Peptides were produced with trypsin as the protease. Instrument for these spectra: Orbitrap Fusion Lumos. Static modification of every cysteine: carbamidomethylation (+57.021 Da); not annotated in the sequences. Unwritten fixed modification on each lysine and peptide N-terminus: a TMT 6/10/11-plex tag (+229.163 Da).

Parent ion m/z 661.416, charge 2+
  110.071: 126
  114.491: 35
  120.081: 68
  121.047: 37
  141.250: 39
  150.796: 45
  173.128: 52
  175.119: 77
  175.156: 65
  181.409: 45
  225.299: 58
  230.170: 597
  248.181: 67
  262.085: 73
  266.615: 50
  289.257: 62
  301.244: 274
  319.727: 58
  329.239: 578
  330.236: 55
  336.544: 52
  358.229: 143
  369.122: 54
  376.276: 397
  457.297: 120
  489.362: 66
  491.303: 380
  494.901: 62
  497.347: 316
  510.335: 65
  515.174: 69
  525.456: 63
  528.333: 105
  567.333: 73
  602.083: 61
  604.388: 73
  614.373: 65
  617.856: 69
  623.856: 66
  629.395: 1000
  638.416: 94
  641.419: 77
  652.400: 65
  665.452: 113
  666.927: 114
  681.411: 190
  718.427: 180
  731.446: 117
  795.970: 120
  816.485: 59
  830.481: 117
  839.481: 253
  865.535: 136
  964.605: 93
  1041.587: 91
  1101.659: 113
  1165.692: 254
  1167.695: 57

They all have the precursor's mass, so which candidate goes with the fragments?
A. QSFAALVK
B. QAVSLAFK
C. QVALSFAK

C. Tally of matched b and y ions: 4 for A, 4 for B and 8 for C.

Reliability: 98%
Fragment ions: 120.081 = imm(F) | 230.170 = tag ion | 330.236 = a1+ | 358.229 = b1+ | 376.276 = y1+ | 457.297 = b2+ | 528.333 = b3+ | 641.419 = b4+ | 681.411 = y4+ | 865.535 = y6+ | 964.605 = y7+